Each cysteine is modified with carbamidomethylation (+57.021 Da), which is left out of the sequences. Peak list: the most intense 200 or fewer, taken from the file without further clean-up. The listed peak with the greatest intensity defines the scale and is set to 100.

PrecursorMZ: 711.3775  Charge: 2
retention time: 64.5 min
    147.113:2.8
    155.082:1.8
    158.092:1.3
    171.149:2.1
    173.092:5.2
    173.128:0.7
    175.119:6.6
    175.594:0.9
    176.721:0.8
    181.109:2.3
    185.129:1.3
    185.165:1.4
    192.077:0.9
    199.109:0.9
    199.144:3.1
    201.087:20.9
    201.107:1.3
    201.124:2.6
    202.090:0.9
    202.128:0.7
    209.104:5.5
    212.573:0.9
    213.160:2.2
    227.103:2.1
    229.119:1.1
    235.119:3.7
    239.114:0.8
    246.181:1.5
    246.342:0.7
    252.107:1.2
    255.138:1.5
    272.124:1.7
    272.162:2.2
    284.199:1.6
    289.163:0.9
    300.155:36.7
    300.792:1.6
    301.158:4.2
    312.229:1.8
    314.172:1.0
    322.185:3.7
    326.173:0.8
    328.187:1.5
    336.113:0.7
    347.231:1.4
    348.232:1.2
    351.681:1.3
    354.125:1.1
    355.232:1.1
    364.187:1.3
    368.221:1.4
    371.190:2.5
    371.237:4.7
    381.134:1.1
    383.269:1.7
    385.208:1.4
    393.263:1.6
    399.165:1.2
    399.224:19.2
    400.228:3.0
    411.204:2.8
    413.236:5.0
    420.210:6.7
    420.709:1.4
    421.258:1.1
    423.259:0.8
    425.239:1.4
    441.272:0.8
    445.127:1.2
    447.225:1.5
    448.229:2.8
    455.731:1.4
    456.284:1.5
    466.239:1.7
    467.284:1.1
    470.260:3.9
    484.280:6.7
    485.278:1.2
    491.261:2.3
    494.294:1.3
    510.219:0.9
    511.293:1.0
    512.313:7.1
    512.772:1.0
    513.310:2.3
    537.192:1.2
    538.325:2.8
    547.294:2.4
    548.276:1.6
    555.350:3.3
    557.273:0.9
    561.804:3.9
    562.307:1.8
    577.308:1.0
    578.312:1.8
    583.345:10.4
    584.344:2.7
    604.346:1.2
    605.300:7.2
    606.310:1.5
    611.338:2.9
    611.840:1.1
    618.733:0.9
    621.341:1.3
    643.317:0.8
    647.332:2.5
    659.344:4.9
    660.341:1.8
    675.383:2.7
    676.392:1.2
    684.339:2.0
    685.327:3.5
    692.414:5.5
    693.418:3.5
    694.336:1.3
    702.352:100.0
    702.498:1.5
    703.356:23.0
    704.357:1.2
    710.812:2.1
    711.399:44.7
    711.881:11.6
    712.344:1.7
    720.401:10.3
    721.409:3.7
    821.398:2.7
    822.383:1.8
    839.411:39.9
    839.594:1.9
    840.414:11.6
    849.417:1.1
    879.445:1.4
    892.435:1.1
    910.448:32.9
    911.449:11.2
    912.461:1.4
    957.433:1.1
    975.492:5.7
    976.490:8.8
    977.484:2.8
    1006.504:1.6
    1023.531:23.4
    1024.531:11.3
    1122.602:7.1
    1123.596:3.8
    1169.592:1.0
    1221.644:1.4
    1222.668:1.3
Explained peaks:
* 175.119 = y1 +R
* 491.261 = y5
* 548.276 = y6 +G
* 605.300 = y7 +G
* 702.352 = y8 +P
* 351.681 = y8++
* 839.411 = y9 +H
* 420.210 = y9++
* 910.448 = y10 +A
* 455.731 = y10++
* 1023.531 = y11 +L
* 1122.602 = y12 +V
* 561.804 = y12++
* 611.338 = y13++ +V
* 201.087 = b2 +AE
* 300.155 = b3 +V
* 399.224 = b4 +V
* 583.345 = b6 +LA
* 720.401 = b7 +H
* 158.092 = y1-NH3
* 684.339 = y8-H2O
* 685.327 = y8-NH3
* 821.398 = y9-H2O
* 822.383 = y9-NH3
* 411.204 = y9-H2O++
* 892.435 = y10-H2O
* 1006.504 = y11-NH3
* 494.294 = b5-H2O
* 173.092 = a2
* 272.162 = a3
* 555.350 = a6
* 155.082 = internal-PG
* 171.149 = internal-VV-CO
* 181.109 = internal-AH-CO
* 185.129 = internal-LA
* 185.165 = internal-VL-CO
* 199.144 = internal-VV
* 201.124 = internal-EV-CO
* 209.104 = internal-AH
* 213.160 = internal-VL
* 229.119 = internal-EV
* 235.119 = internal-HP
* 284.199 = internal-VLA
* 312.229 = internal-VVL
* 322.185 = internal-LAH
* 328.187 = internal-EVV
* 421.258 = internal-VLAH
* 441.272 = internal-EVVL
* 202.090 = b2 M+1
* 202.128 = internal-EV-CO M+1
* 301.158 = b3 M+1
* 400.228 = b4 M+1
* 420.709 = y9++ M+1
* 562.307 = y12++ M+1
* 584.344 = b6 M+1
* 611.840 = y13++ M+1
* 703.356 = y8 M+1
* 704.357 = y8 M+2
* 721.409 = b7 M+1
* 840.414 = y9 M+1
* 911.449 = y10 M+1
* 1024.531 = y11 M+1
* 1123.596 = y12 M+1
Proposed sequence: AEVVLAHPGGGSTAR, 99%
Modifications: none
Theoretical neutral mass: 1420.7423 Da
Precursor mass error: -1.3 ppm
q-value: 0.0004
Organism: Rattus norvegicus
Observed mass: 1420.740 Da
Specificity: one end was not made by the enzyme
Stretches of unproven order: A1-E2, G11-A14

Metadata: The specimen is from Rattus norvegicus. Conditions of this sample: strain: Sprague-Dawley; material: liver; treatment: none (standard diet alone); dose: 0 mg/kg body weight; medium: standard diet; time: 12 weeks. Proteins were cut into peptides with trypsin. Measured on Q Exactive (HCD).